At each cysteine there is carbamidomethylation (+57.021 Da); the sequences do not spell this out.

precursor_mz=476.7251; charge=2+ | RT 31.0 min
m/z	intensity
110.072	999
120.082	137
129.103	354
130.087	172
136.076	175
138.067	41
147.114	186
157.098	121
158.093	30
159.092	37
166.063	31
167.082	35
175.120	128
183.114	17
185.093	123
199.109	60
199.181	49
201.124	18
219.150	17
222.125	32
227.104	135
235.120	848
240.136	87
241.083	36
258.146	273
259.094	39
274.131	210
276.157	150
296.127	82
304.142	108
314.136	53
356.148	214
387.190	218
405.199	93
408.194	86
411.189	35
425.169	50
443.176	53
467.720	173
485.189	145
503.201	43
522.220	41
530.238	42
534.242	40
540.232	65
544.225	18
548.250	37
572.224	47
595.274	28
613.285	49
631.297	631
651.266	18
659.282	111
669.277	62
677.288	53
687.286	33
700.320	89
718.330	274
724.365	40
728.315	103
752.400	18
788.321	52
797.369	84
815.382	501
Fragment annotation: {"y1 +K": 147.114, "y2 +E": 276.157, "y3 +E": 405.199, "y4 +E": 534.242, "y5 +P": 631.297, "y6 +S": 718.330, "y7 +P": 815.382, "y7²⁺": 408.194, "b2 +HP": 235.120, "b5 +SPE": 548.250, "b6 +E": 677.288, "y1-H2O": 129.103, "y1-NH3": 130.087, "y2-H2O": 258.146, "y3-H2O": 387.190, "y5-H2O": 613.285, "y6-H2O": 700.320, "y7-H2O": 797.369, "b3-H2O": 304.142, "b5-H2O": 530.238, "b6-H2O": 659.282, "b7-H2O": 788.321, "prec-H2O²⁺": 467.720, "int PS-CO": 157.098, "int PS-H2O": 167.082, "int PS": 185.093, "int PE-CO": 199.109, "int PE": 227.104, "int EE-H2O": 241.083, "int EE": 259.094, "int SPE-H2O": 296.127, "int SPE": 314.136, "int PEE": 356.148, "int PSPE": 411.189, "int SPEE": 443.176, "int PEEE": 485.189, "int PSPEE": 540.232, "int PSPEEE": 669.277, "H immonium": 110.072}
Match: HPSPEEEK [99%]
Monoisotopic mass: 951.4298 Da
Mass error: +6.2 ppm
Explained intensity: 83%
Bond coverage: 7 of 7
Protein match: Small ribosomal subunit protein eS27 (RPS27, P42677)
Protein's organism: Homo sapiens
Neutral mass: 951.436 Da
Order taken from the database: none

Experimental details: Sample from Homo sapiens. Method used for fragmentation: HCD.